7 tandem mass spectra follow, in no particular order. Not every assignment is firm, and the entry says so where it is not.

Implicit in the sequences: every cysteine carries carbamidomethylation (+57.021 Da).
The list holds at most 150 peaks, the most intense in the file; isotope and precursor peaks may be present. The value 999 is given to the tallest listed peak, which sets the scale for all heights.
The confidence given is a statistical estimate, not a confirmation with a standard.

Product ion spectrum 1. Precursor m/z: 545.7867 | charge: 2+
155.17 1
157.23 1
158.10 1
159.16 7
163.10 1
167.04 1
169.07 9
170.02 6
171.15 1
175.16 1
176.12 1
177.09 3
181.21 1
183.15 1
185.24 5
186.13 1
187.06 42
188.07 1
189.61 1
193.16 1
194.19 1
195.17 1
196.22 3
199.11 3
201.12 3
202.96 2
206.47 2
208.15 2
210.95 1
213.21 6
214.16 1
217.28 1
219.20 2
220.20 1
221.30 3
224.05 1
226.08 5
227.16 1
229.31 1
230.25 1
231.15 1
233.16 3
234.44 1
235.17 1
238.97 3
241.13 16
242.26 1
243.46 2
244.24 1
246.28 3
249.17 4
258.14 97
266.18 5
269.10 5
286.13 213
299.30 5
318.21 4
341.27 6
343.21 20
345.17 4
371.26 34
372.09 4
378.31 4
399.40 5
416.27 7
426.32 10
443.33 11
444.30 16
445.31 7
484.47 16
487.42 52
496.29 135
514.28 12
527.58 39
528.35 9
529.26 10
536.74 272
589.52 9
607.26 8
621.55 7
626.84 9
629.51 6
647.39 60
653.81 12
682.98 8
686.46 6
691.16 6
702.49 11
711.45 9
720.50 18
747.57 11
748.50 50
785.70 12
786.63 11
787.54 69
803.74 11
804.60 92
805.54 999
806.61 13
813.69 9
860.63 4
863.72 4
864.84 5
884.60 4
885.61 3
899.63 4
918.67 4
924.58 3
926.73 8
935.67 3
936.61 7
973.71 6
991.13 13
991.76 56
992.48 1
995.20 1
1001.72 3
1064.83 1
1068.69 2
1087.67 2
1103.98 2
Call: VWGTYLSEK[Label:13C(6)15N(2)] - high
Monoisotopic mass: 1089.5586 Da; Bond coverage: 5 of 8; Observed mass: 1089.559 Da
Labelled peaks: a2 at 258.14; b2 at 286.13; b3 at 343.21; y3 at 371.26; y3 13C at 372.09; y8-18^2 at 487.42; y8^2 at 496.29; precursor-18^2 at 536.74; y5 at 647.39; y6 at 748.50; y7-18 at 787.54; y7 at 805.54; y7 13C at 806.61; y8 at 991.76

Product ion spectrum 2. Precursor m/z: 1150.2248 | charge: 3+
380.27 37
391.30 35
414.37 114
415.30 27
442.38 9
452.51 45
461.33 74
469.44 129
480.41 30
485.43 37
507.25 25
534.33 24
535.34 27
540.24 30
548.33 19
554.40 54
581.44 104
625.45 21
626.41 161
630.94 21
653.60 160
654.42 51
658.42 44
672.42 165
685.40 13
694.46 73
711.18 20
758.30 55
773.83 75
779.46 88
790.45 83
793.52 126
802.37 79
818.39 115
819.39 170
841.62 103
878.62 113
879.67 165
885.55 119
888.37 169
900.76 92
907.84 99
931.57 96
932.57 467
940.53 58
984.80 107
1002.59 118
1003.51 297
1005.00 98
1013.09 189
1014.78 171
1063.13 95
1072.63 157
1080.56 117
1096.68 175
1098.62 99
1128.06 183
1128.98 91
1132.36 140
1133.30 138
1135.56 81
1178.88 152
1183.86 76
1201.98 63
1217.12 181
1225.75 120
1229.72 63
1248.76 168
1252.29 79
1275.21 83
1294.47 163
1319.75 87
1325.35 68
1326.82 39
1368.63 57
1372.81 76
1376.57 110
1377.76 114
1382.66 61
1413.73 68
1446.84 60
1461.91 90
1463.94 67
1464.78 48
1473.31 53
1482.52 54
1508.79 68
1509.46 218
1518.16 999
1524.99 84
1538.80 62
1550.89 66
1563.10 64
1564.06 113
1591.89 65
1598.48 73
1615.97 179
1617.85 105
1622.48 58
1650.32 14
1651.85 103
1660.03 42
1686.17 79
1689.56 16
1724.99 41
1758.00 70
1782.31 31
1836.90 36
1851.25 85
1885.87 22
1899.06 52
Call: TIVFNTNHQ[Deamidated]ELDGSETVVSGASCTTNSLAPVAK - low; or TIVFNTN[Deamidated]HQELDGSETVVSGASCTTNSLAPVAK - very low; or TIVFN[Deamidated]TNHQELDGSETVVSGASCTTNSLAPVAK - very low
The fragments leave the site open.
Observed mass: 3447.653 Da
Labelled peaks under the best match: y4 at 414.37; y4 13C at 415.30; b4 at 461.33; y5 at 485.43; y11^2 or y6-17 at 581.44; b6-18 at 658.42; y7 at 685.40; b14^2 at 779.46; b7 at 790.45; b16-18^2 at 885.55; y9 at 900.76; b22-18^2 at 1135.56; y12 at 1248.76; b24^2 at 1275.21; y13 at 1319.75; y14 at 1376.57; y14 13C at 1377.76; b26^2 at 1382.66; b12 at 1413.73; b29-18^2 at 1509.46; b29^2 at 1518.16; y31^2 at 1617.85; b32^2 at 1651.85

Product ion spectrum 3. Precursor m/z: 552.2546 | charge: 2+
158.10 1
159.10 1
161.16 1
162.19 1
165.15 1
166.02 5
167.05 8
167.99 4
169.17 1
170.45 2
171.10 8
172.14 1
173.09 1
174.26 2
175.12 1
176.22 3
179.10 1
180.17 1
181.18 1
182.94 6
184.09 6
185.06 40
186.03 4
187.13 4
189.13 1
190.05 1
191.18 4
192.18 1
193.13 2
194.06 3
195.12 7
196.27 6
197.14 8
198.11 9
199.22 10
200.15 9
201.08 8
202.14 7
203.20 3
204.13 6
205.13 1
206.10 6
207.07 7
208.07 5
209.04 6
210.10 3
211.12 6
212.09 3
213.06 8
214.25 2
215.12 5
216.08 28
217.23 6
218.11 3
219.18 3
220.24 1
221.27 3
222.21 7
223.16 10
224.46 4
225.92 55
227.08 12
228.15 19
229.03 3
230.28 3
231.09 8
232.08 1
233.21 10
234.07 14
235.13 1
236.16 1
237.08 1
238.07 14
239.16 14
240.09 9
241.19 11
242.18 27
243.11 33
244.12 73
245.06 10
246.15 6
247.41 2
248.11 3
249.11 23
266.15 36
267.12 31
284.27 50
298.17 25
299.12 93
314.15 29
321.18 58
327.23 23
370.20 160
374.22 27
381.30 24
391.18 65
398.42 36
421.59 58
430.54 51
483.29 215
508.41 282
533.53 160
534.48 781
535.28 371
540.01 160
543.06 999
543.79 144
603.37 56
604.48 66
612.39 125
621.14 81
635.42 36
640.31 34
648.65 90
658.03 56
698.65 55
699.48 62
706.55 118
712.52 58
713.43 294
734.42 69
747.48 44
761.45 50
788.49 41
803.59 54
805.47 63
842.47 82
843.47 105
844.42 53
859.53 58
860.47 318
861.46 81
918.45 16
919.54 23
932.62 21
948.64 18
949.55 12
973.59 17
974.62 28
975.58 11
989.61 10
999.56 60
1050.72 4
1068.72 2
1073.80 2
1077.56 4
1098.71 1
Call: NEM[Oxidation]TELANR[Label:13C(6)15N(4)] - high
Monoisotopic mass: 1102.4952 Da; Bond coverage: 7 of 8; Observed mass: 1102.495 Da
Labelled peaks: y1 at 185.06; a2 at 216.08; y4^2 at 242.18; b2 at 244.12; y2 at 299.12; y3 at 370.20; b3-17 at 374.22; b3 at 391.18; y4 at 483.29; precursor-18^2 at 543.06; b5-18 at 603.37; y5 at 612.39; b5 at 621.14; y6 at 713.43; b6 at 734.42; b7 at 805.47; y7-18 at 842.47; y7-17 at 843.47; y7-17 13C at 844.42; y7 at 860.47; y7 13C at 861.46; b8 at 919.54

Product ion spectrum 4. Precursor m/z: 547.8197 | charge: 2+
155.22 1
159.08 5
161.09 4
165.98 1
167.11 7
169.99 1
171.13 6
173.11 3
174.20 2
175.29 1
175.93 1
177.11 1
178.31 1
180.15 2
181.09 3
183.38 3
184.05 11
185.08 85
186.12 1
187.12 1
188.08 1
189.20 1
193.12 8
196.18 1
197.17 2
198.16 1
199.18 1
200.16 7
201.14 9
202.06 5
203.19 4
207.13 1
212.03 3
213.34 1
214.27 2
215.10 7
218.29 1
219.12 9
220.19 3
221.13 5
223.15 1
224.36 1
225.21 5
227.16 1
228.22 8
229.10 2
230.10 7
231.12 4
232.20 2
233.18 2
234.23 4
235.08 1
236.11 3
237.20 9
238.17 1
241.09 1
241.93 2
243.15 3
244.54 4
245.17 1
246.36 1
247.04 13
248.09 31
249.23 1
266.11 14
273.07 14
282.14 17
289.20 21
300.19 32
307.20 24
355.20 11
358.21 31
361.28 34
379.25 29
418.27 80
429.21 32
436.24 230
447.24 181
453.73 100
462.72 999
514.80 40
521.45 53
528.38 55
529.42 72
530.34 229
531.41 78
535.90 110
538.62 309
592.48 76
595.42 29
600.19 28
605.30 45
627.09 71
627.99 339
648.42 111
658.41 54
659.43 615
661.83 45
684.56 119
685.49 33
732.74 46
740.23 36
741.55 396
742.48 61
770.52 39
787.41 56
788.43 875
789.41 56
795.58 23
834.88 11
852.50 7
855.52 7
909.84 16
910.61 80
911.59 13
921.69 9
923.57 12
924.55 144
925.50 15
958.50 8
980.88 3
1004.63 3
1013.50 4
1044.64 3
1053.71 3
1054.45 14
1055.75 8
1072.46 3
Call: GIK[Label:13C(6)15N(2)]EIVFDR[Label:13C(6)15N(4)] - high
Monoisotopic mass: 1093.6251 Da; Bond coverage: 6 of 8; Observed mass: 1093.625 Da
Labelled peaks: y1 at 185.08; b3-18 at 289.20; y2 at 300.19; b3 at 307.20; b4-18 at 418.27; y3-18 at 429.21; b4 at 436.24; y3 at 447.24; y7-18^2 at 453.73; y7^2 at 462.72; a5 at 521.45; y4-18 at 528.38; precursor-18^2 at 538.62; b6 at 648.42; y5 at 659.43; y6-18 at 770.52; y6 at 788.43; y6 13C at 789.41; b7 at 795.58; b8 at 910.61; b8 13C at 911.59; y7 at 924.55; y7 13C at 925.50

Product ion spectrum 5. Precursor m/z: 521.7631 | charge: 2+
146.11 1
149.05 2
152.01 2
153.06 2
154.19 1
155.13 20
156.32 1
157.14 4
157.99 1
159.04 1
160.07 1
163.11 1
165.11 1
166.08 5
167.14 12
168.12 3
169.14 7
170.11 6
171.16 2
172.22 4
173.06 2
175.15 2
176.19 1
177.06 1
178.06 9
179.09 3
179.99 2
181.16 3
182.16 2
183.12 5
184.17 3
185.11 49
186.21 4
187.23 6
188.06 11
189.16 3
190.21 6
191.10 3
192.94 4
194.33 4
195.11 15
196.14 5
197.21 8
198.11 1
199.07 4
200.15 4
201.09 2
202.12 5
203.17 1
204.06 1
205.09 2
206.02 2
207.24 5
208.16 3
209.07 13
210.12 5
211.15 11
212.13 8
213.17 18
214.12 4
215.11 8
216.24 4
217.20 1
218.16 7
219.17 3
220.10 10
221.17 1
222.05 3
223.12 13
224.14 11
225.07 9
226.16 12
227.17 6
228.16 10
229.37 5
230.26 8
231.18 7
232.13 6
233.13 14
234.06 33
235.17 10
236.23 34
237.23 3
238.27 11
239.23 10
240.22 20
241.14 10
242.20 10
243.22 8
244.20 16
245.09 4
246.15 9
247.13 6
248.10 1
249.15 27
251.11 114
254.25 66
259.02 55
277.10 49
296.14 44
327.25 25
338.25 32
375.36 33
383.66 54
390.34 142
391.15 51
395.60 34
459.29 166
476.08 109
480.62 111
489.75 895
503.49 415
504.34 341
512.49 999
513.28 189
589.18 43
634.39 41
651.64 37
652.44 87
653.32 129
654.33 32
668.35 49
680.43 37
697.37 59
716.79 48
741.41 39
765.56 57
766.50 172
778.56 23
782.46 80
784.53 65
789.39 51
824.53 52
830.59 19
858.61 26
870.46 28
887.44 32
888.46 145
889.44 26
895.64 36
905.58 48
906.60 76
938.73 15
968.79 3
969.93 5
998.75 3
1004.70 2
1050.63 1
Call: M[Oxidation]ENFDK[Label:13C(6)15N(2)]VK[Label:13C(6)15N(2)] - high
Monoisotopic mass: 1041.5136 Da; Bond coverage: 6 of 7; Observed mass: 1041.512 Da
Labelled peaks: y1 at 155.13; y2-18 at 236.23; a2 at 249.15; y2 at 254.25; b2 at 277.10; y3 at 390.34; b3 at 391.15; precursor-18^2 at 512.49; y5-18 at 634.39; y5 at 652.44; b5 at 653.32; b5 13C at 654.33; y6 at 766.50; b6 at 789.39; b7-18 at 870.46; b7 at 888.46; b7 13C at 889.44; y7 at 895.64

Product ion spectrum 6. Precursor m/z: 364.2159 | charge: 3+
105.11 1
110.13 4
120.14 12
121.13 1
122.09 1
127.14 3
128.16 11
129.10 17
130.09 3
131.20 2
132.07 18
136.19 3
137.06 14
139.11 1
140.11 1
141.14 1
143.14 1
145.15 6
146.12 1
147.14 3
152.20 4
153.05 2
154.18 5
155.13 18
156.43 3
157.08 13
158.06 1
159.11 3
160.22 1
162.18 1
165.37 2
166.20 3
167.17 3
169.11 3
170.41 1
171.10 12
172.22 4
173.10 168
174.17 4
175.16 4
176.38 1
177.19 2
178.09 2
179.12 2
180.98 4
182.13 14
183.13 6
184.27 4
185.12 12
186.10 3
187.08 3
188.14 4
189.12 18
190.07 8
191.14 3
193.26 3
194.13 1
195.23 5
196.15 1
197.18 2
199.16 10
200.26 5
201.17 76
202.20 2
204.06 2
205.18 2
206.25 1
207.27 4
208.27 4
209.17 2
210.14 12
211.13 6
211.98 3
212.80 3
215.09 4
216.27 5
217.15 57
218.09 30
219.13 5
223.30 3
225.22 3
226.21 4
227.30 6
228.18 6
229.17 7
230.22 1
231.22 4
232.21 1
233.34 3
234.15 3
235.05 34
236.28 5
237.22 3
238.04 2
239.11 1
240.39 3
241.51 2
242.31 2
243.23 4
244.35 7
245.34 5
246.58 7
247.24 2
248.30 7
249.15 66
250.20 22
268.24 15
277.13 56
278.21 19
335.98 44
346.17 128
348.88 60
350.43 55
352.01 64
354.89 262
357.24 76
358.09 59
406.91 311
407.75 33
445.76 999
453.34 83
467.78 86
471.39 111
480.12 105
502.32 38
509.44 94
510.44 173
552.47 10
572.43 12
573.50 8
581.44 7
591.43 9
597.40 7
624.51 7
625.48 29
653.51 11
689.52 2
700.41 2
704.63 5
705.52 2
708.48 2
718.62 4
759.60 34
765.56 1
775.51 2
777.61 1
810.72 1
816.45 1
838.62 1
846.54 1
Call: SITAHK[Label:13C(6)15N(2)]EAIL - medium
Observed mass: 1089.626 Da
Labelled peaks: a2 at 173.10; b2 at 201.17; y8^2 at 445.76; b9-18^2 at 471.39; b9^2 at 480.12; y9^2 at 502.32; b5 at 510.44

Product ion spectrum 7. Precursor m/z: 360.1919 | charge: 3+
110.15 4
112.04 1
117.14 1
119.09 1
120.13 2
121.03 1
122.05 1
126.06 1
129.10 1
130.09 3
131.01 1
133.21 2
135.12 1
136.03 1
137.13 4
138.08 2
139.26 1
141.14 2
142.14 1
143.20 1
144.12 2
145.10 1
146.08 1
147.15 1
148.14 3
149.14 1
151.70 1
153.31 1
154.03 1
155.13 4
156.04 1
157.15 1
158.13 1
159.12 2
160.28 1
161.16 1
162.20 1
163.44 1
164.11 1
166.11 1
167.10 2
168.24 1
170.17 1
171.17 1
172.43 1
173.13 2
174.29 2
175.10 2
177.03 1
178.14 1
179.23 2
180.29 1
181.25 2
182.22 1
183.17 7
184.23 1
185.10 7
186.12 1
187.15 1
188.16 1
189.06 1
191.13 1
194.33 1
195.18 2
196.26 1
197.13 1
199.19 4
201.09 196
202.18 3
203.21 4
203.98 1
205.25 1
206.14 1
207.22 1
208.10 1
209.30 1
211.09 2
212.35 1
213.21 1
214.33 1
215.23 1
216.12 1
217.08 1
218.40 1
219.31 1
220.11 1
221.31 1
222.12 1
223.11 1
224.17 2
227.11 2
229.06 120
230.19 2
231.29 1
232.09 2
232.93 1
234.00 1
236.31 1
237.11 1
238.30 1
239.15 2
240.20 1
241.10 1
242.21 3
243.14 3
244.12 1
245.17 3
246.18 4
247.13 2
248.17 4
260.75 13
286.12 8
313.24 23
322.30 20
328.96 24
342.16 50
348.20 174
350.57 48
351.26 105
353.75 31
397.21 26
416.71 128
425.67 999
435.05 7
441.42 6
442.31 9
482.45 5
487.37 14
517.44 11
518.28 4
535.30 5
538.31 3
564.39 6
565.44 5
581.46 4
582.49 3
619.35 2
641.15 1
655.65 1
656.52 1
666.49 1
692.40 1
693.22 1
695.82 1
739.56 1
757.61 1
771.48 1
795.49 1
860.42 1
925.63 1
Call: DLGTNK[Label:13C(6)15N(2)]EQR[Label:13C(6)15N(4)] - medium
Observed mass: 1077.554 Da
Labelled peaks: a2 at 201.09; b2 at 229.06; y2 at 313.24; y6^2 at 397.21; y7-18^2 at 416.71; y7^2 at 425.67

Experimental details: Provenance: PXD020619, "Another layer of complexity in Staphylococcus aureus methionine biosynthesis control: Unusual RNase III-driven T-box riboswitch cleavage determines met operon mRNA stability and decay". Organism(s): Staphylococcus aureus subsp. aureus str. Newman. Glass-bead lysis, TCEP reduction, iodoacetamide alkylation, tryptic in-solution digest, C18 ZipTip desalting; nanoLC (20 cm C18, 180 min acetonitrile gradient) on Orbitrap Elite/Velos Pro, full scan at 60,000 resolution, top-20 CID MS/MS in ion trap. Protease used: trypsin. Expect fragment mass errors of up to 0.5 m/z.